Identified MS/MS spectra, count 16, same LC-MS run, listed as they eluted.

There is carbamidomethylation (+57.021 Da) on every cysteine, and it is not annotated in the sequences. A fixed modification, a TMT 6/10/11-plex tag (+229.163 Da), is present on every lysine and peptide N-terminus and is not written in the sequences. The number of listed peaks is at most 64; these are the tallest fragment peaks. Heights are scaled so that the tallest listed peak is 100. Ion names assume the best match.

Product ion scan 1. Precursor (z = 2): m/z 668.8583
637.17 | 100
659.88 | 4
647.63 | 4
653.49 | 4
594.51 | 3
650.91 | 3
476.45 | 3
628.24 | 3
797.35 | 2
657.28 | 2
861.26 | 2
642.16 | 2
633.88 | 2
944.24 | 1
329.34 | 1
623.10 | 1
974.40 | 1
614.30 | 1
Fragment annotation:
| m/z | ion |
|---|---|
| 476.45 | y4+ |
| 659.88 | precursor-H2O++ |
Likeliest peptide: VQM[Oxidation]QELSTR (prob. 90%)
Modifications: oxidation on M3 | Chemical formula: C52[13C]4H98N15[15N]O19S | Calculated monoisotopic mass: 1335.7019 Da | Matched intensity: 5% | Backbone bonds with an ion: 1 of 8 | Protein: Dystonin (DST, Q03001)

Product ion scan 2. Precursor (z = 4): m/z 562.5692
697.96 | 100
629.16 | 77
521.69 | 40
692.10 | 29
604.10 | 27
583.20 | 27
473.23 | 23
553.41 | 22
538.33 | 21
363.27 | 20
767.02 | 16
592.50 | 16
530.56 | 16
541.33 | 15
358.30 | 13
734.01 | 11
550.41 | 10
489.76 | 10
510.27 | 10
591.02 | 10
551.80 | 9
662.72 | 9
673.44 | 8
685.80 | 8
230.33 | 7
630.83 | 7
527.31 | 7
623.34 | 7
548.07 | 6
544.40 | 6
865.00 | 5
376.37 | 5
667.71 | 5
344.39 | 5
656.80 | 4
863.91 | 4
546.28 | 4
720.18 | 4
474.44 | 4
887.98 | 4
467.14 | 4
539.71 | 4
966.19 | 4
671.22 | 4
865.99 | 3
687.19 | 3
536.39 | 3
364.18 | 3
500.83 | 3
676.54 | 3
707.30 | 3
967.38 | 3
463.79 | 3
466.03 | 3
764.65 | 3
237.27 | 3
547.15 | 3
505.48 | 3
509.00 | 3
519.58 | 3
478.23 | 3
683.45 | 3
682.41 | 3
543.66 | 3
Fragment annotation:
| m/z | ion |
|---|---|
| 363.27 | y3+ |
| 478.23 | y4+ |
| 604.10 | y8++ |
| 767.02 | y11++ |
| 358.30 | b1+ |
| 521.69 | b5++ |
| 764.65 | b7++ |
| 510.27 | b7+++ |
| 553.41 | b8+++ |
| 629.16 | b10+++ |
| 364.18 | y3+ iso1 |
Likeliest peptide: QKPNDKEEIDTSR (prob. 99%)
Modifications: only the fixed ones | Chemical formula: C87[13C]12H166N23[15N]3O32 | Calculated monoisotopic mass: 2246.2475 Da | Matched intensity: 33% | Backbone bonds with an ion: 7 of 12 | Protein: Midasin (MDN1, Q9NU22)

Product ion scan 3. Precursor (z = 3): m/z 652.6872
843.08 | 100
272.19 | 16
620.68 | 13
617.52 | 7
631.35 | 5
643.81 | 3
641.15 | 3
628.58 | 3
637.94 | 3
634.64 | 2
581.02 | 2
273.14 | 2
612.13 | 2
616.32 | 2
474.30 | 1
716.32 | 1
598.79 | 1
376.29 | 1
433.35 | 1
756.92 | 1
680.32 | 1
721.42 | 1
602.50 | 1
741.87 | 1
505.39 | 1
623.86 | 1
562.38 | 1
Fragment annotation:
| m/z | ion |
|---|---|
| 272.19 | y2+ |
| 628.58 | y6+ |
| 581.02 | b6++ |
| 843.08 | b12++ |
Likeliest peptide: EDEKAEAPLAGDPR (prob. 99%)
Modifications: only the fixed ones | Chemical formula: C78[13C]8H140N20[15N]2O29 | Calculated monoisotopic mass: 1955.0366 Da | Matched intensity: 68% | Backbone bonds with an ion: 3 of 13 | Protein: Sphingosine-1-phosphate phosphatase 1 (SGPP1, Q9BX95)

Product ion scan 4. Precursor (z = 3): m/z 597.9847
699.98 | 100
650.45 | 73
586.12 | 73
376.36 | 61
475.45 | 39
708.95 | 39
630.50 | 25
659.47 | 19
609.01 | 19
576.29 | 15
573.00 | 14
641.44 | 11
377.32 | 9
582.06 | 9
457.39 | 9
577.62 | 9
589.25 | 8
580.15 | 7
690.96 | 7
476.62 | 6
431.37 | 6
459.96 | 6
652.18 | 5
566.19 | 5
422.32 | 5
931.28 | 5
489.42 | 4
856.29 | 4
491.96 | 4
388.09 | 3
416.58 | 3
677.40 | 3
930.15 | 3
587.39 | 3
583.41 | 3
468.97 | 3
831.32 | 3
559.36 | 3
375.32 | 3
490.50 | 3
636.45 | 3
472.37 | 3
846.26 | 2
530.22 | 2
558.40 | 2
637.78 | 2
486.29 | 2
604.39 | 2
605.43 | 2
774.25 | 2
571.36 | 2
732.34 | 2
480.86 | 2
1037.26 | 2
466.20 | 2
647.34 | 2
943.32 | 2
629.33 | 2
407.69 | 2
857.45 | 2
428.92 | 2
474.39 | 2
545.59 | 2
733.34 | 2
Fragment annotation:
| m/z | ion |
|---|---|
| 376.36 | y1+ |
| 475.45 | y2+ |
| 576.29 | y3+ |
| 677.40 | y4+ |
| 468.97 | y7++ |
| 582.06 | y9++ |
| 559.36 | b3+ |
| 630.50 | b4+ |
| 609.01 | b10++ |
| 708.95 | b12++ |
| 457.39 | y2-H2O+ |
| 573.00 | y9-H2O++ |
| 650.45 | b11-H2O++ |
| 699.98 | b12-H2O++ |
| 659.47 | b11++ or y4-H2O+ |
| 377.32 | y1+ iso1 |
| 476.62 | y2+ iso1 |
Likeliest peptide: DDVAPESGDTTVK (prob. 99%)
Modifications: only the fixed ones | Chemical formula: C70[13C]8H128N16[15N]2O29 | Calculated monoisotopic mass: 1790.9304 Da | Matched intensity: 66% | Backbone bonds with an ion: 7 of 12 | Protein: Ribosomal L1 domain-containing protein 1 (RSL1D1, O76021)

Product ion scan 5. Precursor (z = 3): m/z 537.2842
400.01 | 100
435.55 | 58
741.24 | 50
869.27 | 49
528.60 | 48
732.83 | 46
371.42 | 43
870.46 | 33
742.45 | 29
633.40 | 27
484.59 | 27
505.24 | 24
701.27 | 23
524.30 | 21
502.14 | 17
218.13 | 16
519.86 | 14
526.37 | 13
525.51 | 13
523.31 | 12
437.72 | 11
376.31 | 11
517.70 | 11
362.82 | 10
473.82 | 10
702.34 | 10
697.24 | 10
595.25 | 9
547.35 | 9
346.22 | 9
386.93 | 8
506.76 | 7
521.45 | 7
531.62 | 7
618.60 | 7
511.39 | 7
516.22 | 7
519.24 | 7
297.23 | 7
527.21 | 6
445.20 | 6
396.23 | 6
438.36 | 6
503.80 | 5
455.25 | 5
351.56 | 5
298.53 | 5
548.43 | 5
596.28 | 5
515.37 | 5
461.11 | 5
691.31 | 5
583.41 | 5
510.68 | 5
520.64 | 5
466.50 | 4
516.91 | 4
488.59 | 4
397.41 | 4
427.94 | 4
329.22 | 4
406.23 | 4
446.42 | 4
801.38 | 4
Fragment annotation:
| m/z | ion |
|---|---|
| 218.13 | y2+ |
| 346.22 | y3+ |
| 445.20 | y4+ |
| 741.24 | y7+ |
| 701.27 | b4+ |
| 869.27 | b6+ |
| 435.55 | b6++ |
| 519.24 | b8++ |
| 583.41 | b9++ |
| 697.24 | b11++ |
| 732.83 | b12++ |
| 702.34 | b4+ iso1 |
| 870.46 | b6+ iso1 |
Likeliest peptide: EVQDPAPAQVQAQ (prob. 90%)
Modifications: only the fixed ones | Chemical formula: C66[13C]4H113N18[15N]O24 | Calculated monoisotopic mass: 1608.8310 Da | Matched intensity: 34% | Backbone bonds with an ion: 7 of 12 | Protein: Isoform 4 of Large ribosomal subunit protein mL43 (MRPL43, Q8N983-4)

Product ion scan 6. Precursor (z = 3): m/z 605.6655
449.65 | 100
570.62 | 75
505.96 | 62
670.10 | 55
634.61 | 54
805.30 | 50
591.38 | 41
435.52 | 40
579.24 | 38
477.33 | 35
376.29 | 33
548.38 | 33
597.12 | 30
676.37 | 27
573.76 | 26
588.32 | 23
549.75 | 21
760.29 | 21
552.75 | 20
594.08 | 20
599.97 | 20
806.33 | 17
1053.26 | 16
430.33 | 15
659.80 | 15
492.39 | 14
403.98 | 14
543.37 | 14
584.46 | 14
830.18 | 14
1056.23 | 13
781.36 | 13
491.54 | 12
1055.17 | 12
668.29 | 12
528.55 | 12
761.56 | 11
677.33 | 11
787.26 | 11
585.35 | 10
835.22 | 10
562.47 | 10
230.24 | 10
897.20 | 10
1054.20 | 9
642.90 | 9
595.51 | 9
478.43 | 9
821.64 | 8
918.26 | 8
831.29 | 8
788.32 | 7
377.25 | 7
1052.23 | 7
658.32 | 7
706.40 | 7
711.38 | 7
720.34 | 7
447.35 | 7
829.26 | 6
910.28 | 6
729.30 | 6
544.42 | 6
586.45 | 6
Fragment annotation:
| m/z | ion |
|---|---|
| 376.29 | y1+ |
| 477.33 | y2+ |
| 548.38 | y3+ |
| 676.37 | y4+ |
| 805.30 | y5+ |
| 528.55 | y7++ |
| 729.30 | y11++ |
| 430.33 | b2+ |
| 543.37 | b3+ |
| 760.29 | b5+ |
| 449.65 | b6++ |
| 505.96 | b7++ |
| 570.62 | b8++ |
| 634.61 | b9++ |
| 670.10 | b10++ |
| 658.32 | y4-H2O+ |
| 711.38 | b11-H2O++ |
| 377.25 | y1+ iso1 |
| 478.43 | y2+ iso1 |
| 544.42 | b3+ iso1 |
| 677.33 | y4+ iso1 |
| 806.33 | y5+ iso1 |
Likeliest peptide: EALGCHIEQATK (prob. 99%)
Modifications: only the fixed ones | Chemical formula: C72[13C]8H133N19[15N]2O24S | Calculated monoisotopic mass: 1813.9762 Da | Matched intensity: 52% | Backbone bonds with an ion: 10 of 11 | Protein: Speckle targeted PIP5K1A-regulated poly(A) polymerase (TUT1, Q9H6E5)

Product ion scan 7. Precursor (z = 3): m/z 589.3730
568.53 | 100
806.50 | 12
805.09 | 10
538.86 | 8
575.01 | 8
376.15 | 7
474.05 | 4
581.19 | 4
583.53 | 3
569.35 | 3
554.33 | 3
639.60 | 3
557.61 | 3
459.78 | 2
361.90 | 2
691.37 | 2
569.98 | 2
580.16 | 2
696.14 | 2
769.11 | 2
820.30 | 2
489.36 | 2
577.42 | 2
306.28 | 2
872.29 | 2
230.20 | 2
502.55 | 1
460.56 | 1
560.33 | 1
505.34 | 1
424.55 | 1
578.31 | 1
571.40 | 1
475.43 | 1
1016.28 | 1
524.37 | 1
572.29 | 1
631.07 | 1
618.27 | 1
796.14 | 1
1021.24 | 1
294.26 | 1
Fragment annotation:
| m/z | ion |
|---|---|
| 376.15 | y1+ |
| 691.37 | y4+ |
| 474.05 | b4++ |
| 639.60 | b7++ |
| 581.19 | y8-H2O++ |
| 583.53 | precursor-H2O+++ |
Likeliest peptide: KYPVETTLK (prob. 90%)
Modifications: only the fixed ones | Chemical formula: C74[13C]12H143N14[15N]3O21 | Calculated monoisotopic mass: 1765.0958 Da | Matched intensity: 11% | Backbone bonds with an ion: 4 of 8 | Protein: Biorientation of chromosomes in cell division protein 1-like 1 (BOD1L1, Q8NFC6)

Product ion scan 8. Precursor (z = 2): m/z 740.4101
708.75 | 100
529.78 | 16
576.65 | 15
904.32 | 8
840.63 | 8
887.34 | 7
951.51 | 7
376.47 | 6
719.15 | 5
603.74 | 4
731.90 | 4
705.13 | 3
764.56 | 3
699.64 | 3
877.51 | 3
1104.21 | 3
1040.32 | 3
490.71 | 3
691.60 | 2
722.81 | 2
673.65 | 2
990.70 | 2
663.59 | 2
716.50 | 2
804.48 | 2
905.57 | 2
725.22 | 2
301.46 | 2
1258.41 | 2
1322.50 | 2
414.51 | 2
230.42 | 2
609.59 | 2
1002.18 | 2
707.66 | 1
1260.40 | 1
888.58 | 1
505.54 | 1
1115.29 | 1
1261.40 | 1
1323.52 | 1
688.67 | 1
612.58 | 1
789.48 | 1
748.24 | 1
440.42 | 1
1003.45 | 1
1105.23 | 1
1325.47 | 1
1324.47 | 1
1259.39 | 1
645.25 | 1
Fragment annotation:
| m/z | ion |
|---|---|
| 376.47 | y1+ |
| 576.65 | y3+ |
| 691.60 | y4+ |
| 951.51 | y6+ |
| 529.78 | b3+ |
| 904.32 | b6+ |
| 673.65 | y4-H2O+ |
Likeliest peptide: ALDM[Oxidation]LDAEK (prob. 99%)
Modifications: oxidation on M4 | Chemical formula: C58[13C]8H112N12[15N]2O21S | Calculated monoisotopic mass: 1478.8056 Da | Matched intensity: 22% | Backbone bonds with an ion: 4 of 8 | Protein: Exportin-5 (XPO5, Q9HAV4)

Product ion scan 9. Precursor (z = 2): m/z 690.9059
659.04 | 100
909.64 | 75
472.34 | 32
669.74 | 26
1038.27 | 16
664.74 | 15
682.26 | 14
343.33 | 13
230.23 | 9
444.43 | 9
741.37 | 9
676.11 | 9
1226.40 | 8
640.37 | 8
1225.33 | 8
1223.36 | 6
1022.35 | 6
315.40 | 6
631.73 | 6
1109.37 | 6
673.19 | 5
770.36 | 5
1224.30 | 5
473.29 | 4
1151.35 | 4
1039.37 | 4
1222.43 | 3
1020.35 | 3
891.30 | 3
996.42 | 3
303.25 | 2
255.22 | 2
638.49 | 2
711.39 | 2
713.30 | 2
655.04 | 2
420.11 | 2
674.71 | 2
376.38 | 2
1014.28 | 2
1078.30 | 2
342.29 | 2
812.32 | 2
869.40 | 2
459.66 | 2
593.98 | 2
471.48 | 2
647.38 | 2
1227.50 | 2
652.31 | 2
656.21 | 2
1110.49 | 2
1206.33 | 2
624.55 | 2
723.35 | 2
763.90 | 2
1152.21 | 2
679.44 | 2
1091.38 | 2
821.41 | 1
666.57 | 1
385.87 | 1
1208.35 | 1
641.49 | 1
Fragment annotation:
| m/z | ion |
|---|---|
| 640.37 | y6+ |
| 711.39 | y7+ |
| 909.64 | y9+ |
| 1038.27 | y10+ |
| 343.33 | b1+ |
| 741.37 | b5+ |
| 255.22 | y2-NH3+ |
| 342.29 | y3-NH3+ |
| 315.40 | a1+ |
| 444.43 | a2+ |
| 472.34 | y4+ or b2+ |
| 682.26 | precursor-H2O++ |
| 641.49 | y6+ iso1 |
| 1039.37 | y10+ iso1 |
Likeliest peptide: LEPTAPALSPR (prob. 99%)
Modifications: only the fixed ones | Chemical formula: C59[13C]4H106N15[15N]O18 | Calculated monoisotopic mass: 1379.7976 Da | Matched intensity: 40% | Backbone bonds with an ion: 4 of 10 | Protein: LIM domain-containing protein ajuba (AJUBA, Q96IF1)

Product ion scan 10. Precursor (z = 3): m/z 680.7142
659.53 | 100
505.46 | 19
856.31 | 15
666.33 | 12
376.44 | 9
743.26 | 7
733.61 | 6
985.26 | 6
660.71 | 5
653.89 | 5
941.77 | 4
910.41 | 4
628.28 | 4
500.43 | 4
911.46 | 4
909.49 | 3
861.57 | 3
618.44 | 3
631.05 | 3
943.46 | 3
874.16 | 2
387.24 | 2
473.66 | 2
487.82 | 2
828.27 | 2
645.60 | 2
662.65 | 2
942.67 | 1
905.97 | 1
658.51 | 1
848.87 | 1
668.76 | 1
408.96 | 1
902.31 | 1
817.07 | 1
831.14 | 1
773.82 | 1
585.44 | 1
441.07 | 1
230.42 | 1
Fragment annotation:
| m/z | ion |
|---|---|
| 376.44 | y1+ |
| 733.61 | y2+ |
| 505.46 | y4++ |
| 653.89 | y6-H2O++ |
Likeliest peptide: NLQMWEEM[Oxidation]KK (prob. 90%)
Modifications: oxidation on M8 | Chemical formula: C82[13C]12H153N18[15N]3O24S2 | Calculated monoisotopic mass: 2039.1152 Da | Matched intensity: 16% | Backbone bonds with an ion: 3 of 9 | Protein: Bifunctional glutamate/proline--tRNA ligase (EPRS1, P07814)

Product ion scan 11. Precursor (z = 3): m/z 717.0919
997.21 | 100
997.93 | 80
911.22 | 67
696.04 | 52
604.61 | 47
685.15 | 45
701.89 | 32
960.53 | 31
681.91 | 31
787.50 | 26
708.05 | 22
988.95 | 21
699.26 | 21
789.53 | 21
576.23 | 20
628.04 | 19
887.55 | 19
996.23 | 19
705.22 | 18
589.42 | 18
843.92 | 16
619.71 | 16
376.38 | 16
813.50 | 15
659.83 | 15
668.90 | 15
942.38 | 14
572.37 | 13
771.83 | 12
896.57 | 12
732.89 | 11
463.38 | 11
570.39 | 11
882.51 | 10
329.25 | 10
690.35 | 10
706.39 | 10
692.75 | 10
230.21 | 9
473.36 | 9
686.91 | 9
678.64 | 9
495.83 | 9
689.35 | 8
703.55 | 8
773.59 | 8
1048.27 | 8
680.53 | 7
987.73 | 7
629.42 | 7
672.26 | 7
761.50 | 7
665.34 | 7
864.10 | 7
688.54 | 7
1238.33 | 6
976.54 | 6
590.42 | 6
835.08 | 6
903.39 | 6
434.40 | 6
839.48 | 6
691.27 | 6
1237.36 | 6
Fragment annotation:
| m/z | ion |
|---|---|
| 376.38 | y1+ |
| 463.38 | y2+ |
| 576.23 | y3+ |
| 495.83 | y5++ |
| 604.61 | y7++ |
| 668.90 | y8++ |
| 732.89 | y9++ |
| 789.53 | y10++ |
| 839.48 | y11++ |
| 882.51 | y12++ |
| 911.22 | y13++ |
| 329.25 | b1+ |
| 473.36 | b3+ |
| 572.37 | b4+ |
| 685.15 | b5+ |
| 813.50 | b6+ |
| 942.38 | b7+ |
| 787.50 | b11++ |
| 843.92 | b12++ |
| 887.55 | b13++ |
| 659.83 | y8-H2O++ |
| 835.08 | b12-H2O++ |
Likeliest peptide: VGSVLQEGCGKISK (prob. 99%)
Modifications: only the fixed ones | Chemical formula: C85[13C]12H168N21[15N]3O27S | Calculated monoisotopic mass: 2148.2545 Da | Matched intensity: 38% | Backbone bonds with an ion: 11 of 13 | Protein: Succinate dehydrogenase [ubiquinone] flavoprotein subunit, mitochondrial (SDHA, P31040)

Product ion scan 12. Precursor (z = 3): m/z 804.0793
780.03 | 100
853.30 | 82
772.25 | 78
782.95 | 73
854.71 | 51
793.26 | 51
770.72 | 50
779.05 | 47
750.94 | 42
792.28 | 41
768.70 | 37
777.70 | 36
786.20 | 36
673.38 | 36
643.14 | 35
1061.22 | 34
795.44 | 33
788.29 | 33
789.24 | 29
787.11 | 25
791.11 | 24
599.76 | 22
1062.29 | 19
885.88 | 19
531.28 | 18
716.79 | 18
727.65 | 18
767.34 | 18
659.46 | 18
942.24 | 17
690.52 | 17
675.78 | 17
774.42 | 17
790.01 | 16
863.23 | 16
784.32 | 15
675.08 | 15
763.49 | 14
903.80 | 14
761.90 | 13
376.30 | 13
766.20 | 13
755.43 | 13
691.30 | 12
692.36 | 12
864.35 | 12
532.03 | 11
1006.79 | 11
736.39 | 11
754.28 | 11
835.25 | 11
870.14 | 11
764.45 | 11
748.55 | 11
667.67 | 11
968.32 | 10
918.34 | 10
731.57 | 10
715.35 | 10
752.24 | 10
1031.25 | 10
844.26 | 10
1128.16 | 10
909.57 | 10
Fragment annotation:
| m/z | ion |
|---|---|
| 863.23 | y8+ |
| 531.28 | y10++ |
| 754.28 | b4+ |
| 853.30 | b5+ |
| 774.42 | b12++ |
| 903.80 | b15++ |
| 736.39 | b4-H2O+ |
Likeliest peptide: FLYTVPNGNNPTGNSLTSER (prob. 90%)
Modifications: only the fixed ones | Chemical formula: C102[13C]4H165N28[15N]O35 | Calculated monoisotopic mass: 2409.2127 Da | Matched intensity: 11% | Backbone bonds with an ion: 5 of 19 | Protein: Kynurenine/alpha-aminoadipate aminotransferase, mitochondrial (AADAT, Q8N5Z0)

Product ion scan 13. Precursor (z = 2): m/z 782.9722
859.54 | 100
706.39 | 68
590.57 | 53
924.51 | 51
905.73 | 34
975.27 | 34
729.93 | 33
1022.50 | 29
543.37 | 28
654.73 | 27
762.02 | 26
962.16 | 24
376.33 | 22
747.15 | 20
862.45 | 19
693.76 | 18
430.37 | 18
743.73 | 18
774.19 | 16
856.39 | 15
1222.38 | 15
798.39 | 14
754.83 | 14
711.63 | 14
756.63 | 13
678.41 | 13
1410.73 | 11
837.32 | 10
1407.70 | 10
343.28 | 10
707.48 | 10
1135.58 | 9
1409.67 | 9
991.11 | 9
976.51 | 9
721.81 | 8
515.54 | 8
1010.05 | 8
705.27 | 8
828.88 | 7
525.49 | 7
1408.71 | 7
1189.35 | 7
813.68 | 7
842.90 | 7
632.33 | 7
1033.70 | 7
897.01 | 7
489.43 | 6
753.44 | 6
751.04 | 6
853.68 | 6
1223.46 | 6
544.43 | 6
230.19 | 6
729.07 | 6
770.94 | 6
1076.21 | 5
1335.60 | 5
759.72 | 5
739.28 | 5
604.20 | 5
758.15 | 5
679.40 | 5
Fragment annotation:
| m/z | ion |
|---|---|
| 376.33 | y1+ |
| 489.43 | y2+ |
| 590.57 | y3+ |
| 705.27 | y4+ |
| 859.54 | y6+ |
| 1022.50 | y7+ |
| 1135.58 | y8+ |
| 343.28 | b1+ |
| 543.37 | b3+ |
| 706.39 | b4+ |
| 975.27 | b7+ |
| 525.49 | b3-H2O+ |
| 515.54 | a3+ |
| 678.41 | a4+ |
| 430.37 | b2+ or y6++ |
| 774.19 | precursor-H2O++ |
| 544.43 | b3+ iso1 |
| 707.48 | b4+ iso1 |
Likeliest peptide: LSLYPGDTIK (prob. 99%)
Modifications: only the fixed ones | Chemical formula: C67[13C]8H123N13[15N]2O20 | Calculated monoisotopic mass: 1563.9278 Da | Matched intensity: 44% | Backbone bonds with an ion: 8 of 9 | Protein: Tyrosine-protein phosphatase non-receptor type 13 (PTPN13, Q12923)

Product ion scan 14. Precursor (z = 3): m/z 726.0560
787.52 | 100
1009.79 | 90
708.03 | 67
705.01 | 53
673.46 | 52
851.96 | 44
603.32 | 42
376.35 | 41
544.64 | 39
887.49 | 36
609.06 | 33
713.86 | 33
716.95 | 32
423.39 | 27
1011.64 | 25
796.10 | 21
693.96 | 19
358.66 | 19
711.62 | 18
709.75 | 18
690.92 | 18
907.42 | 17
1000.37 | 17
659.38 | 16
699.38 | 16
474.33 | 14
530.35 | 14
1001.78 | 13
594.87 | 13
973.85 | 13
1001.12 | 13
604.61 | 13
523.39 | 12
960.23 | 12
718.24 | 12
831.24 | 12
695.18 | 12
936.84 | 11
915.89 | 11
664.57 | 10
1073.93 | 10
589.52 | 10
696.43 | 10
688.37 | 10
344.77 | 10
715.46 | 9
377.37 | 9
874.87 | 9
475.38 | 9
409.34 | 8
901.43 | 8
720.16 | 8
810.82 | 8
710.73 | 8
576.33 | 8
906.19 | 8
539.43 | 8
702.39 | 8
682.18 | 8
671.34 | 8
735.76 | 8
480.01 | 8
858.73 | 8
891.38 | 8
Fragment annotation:
| m/z | ion |
|---|---|
| 474.33 | y4+ |
| 603.32 | y5+ |
| 718.24 | y6+ |
| 831.24 | y7+ |
| 423.39 | b3++ |
| 480.01 | b4++ |
| 609.06 | b6++ |
| 673.46 | b7++ |
| 787.52 | b9++ |
| 851.96 | b10++ |
| 887.49 | b11++ |
| 1001.78 | b13++ |
| 720.16 | precursor-H2O+++ |
Likeliest peptide: KEELEEELDEAVER (prob. 90%)
Modifications: only the fixed ones | Chemical formula: C87[13C]8H156N20[15N]2O35 | Calculated monoisotopic mass: 2175.1313 Da | Matched intensity: 31% | Backbone bonds with an ion: 9 of 13 | Protein: Neuroendocrine convertase 2 (PCSK2, P16519)

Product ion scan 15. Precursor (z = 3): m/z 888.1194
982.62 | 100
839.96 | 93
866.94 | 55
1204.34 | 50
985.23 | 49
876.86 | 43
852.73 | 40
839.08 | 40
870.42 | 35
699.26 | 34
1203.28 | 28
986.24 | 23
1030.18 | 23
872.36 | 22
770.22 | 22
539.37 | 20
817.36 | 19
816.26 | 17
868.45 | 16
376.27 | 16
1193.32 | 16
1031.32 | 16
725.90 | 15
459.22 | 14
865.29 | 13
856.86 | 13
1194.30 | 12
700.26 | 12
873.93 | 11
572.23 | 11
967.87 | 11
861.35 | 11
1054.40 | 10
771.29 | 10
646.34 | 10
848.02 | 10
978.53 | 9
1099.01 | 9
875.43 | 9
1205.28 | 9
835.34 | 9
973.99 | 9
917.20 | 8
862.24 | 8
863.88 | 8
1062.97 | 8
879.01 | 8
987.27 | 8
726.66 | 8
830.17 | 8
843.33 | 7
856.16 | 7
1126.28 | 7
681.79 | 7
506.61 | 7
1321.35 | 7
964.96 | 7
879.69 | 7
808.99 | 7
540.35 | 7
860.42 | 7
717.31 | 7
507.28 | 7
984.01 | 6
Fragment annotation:
| m/z | ion |
|---|---|
| 376.27 | y1+ |
| 539.37 | y2+ |
| 699.26 | y3+ |
| 770.22 | y4+ |
| 985.23 | y6+ |
| 817.36 | y11++ |
| 873.93 | y12++ |
| 646.34 | b4+ |
| 816.26 | b6+ |
| 917.20 | b7+ |
| 1193.32 | b9+ |
| 1321.35 | b10+ |
| 725.90 | b11++ |
| 839.08 | b13++ |
| 982.62 | b16++ |
| 830.17 | b13-H2O++ |
| 540.35 | y2+ iso1 |
| 700.26 | y3+ iso1 |
| 771.29 | y4+ iso1 |
| 986.24 | y6+ iso1 |
| 1194.30 | b9+ iso1 |
Likeliest peptide: SVDDGITLYQENITNACYK (prob. 99%)
Modifications: only the fixed ones | Chemical formula: C110[13C]8H186N26[15N]2O39S | Calculated monoisotopic mass: 2661.3362 Da | Matched intensity: 39% | Backbone bonds with an ion: 12 of 18 | Protein: Sacsin (SACS, Q9NZJ4)

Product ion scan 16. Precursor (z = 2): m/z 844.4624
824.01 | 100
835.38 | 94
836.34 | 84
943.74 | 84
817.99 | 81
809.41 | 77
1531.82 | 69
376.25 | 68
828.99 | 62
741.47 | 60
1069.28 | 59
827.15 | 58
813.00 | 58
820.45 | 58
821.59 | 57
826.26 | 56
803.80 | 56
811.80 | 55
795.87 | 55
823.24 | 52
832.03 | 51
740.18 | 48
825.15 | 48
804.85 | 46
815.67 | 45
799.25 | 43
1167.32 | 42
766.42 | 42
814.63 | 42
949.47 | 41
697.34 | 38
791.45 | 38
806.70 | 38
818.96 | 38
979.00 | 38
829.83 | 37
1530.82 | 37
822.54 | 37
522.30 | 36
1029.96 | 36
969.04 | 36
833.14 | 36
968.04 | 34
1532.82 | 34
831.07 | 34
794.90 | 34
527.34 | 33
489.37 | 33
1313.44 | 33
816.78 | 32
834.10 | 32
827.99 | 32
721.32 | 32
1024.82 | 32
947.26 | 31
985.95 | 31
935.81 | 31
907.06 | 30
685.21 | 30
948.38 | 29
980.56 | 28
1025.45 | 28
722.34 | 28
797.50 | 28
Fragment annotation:
| m/z | ion |
|---|---|
| 376.25 | y1+ |
| 489.37 | y2+ |
| 721.32 | y4+ |
| 522.30 | b2+ |
| 740.18 | b4+ |
Likeliest peptide: YESMINTMLK (prob. 90%)
Modifications: only the fixed ones | Chemical formula: C69[13C]8H128N14[15N]2O21S2 | Calculated monoisotopic mass: 1686.9090 Da | Matched intensity: 7% | Backbone bonds with an ion: 5 of 9 | Protein: Brefeldin A-inhibited guanine nucleotide-exchange protein 3 (ARFGEF3, Q5TH69)

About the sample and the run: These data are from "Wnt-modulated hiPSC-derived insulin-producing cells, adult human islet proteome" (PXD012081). The material is from Homo sapiens. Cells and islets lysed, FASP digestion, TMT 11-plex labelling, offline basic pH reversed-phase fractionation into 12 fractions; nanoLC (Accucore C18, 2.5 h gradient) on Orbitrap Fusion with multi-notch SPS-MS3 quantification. Conditions of this sample: run type: fraction series; material: hiPSC-derived pancreatic endocrine cells and adult pancreatic islets (mixed in TMT pool); extract: basic pH reversed-phase peptide fraction. Proteolytic enzyme: trypsin. Instrument used: Orbitrap Fusion. Fragmentation used: CID. Fragment masses are of low resolution, good to about 0.5 m/z.